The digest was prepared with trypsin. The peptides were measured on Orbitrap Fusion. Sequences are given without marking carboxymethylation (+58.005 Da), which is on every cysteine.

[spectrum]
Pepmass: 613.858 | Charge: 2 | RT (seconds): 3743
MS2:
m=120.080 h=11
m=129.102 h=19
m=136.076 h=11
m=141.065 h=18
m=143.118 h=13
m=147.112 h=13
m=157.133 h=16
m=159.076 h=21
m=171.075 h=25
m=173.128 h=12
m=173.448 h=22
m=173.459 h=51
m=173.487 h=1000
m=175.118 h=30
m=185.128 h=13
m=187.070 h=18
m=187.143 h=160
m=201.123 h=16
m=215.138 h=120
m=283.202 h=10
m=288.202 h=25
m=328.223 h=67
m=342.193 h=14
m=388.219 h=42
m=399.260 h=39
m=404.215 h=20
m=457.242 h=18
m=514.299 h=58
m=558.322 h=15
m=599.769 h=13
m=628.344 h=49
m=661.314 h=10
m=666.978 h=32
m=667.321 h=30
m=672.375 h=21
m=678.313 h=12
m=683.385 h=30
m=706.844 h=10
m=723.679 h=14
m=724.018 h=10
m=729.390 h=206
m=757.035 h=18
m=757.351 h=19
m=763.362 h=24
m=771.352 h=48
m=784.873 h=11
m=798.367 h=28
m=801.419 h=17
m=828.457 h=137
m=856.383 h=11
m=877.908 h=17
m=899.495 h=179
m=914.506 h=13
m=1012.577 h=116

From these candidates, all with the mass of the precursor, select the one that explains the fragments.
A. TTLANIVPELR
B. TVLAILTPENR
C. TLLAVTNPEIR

The answer is C.

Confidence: 99%
Peak labels:
175.12: y1+
187.14: a2+
215.14: b2+
288.20: y2+
328.22: b3+
399.26: b4+
514.30: y4+
628.34: y5+
729.39: y6+
828.46: y7+
899.50: y8+
1012.58: y9+